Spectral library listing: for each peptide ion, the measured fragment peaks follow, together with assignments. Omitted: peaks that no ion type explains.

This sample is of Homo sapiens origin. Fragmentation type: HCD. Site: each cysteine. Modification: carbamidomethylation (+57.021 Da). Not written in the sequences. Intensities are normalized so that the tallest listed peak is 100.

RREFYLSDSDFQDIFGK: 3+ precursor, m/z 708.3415
120.081 / 98 <imm(F)>, 129.103 / 73 <y1-H2O>,
130.087 / 9 <y1-NH3>, 136.077 / 68 <imm(Y)>,
147.114 / 16 <y1>, 201.124 / 10 <LS internal>,
203.068 / 41 <SD internal>, 204.135 / 77 <y2>,
276.137 / 13 <FQ internal>, 351.204 / 100 <y3>,
464.289 / 19 <y4>, 579.318 / 51 <y5>,
690.355 / 31 <y6-NH3>, 854.444 / 66 <y7>,
969.472 / 48 <y8>, 1056.504 / 48 <y9>,
1171.541 / 42 <y10>, 1240.561 / 16 <y11-H2O>,
1258.560 / 42 <y11>
Confidence: fairly high, 90%

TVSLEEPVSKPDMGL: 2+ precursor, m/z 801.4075
173.129 / 44 <a2>, 201.124 / 30 <b2>,
213.087 / 7 <PD internal>, 216.135 / 10 <SK internal>,
243.133 / 5 <LE internal>, 259.093 / 10 <EE internal>,
270.145 / 18 <b3-H2O>, 288.156 / 9 <b3>,
312.156 / 7 <SLE-H2O internal>, 320.164 / 4 <y3>,
330.166 / 11 <SLE internal>, 372.176 / 4 <LEE internal>,
383.230 / 15 <b4-H2O>, 412.256 / 15 <PVSK internal>,
413.202 / 5 <EPVS internal>, 459.208 / 11 <SLEE internal>,
512.272 / 13 <b5-H2O>, 530.283 / 6 <b5>,
532.244 / 22 <y5>, 624.332 / 5 <PVSKPD internal>,
641.315 / 13 <b6-H2O>, 659.326 / 6 <b6>,
660.339 / 14 <y6>, 747.371 / 24 <y7>,
943.492 / 100 <y9>, 1054.522 / 10 <y10-H2O>,
1072.533 / 17 <y10>, 1183.577 / 4 <y11-H2O>,
1201.578 / 13 <y11>, 1401.695 / 9 <y13>
Confidence: high, 99%

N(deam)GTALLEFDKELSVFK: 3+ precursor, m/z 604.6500
120.081 / 92 <imm(F)>, 129.103 / 47 <y1-H2O>,
130.087 / 20 <y1-NH3>, 145.061 / 26 <a2>,
145.098 / 15 <TA-CO internal>, 147.113 / 32 <y1>,
173.056 / 26 <b2>, 173.093 / 17 <TA internal>,
185.129 / 13 <AL internal>, 199.181 / 37 <LL-CO internal>,
227.176 / 30 <LL internal>, 243.135 / 18 <LE internal>,
256.093 / 35 <b3-H2O>, 274.102 / 19 <b3>,
294.182 / 51 <y2>, 327.131 / 38 <b4-H2O>,
480.283 / 23 <y4>, 556.804 / 36 <y9++>,
598.651 / 16 <precursor-H2O+++>, 612.321 / 26 <y10-H2O++>,
621.326 / 38 <y10++>, 677.869 / 100 <y11++>,
722.412 / 24 <y6>, 734.410 / 84 <y12++>,
769.929 / 59 <y13++>, 820.453 / 23 <y14++>,
850.511 / 25 <y7>, 965.543 / 22 <y8>,
1112.606 / 33 <y9>, 1241.647 / 25 <y10>
Confidence: fairly high, 90%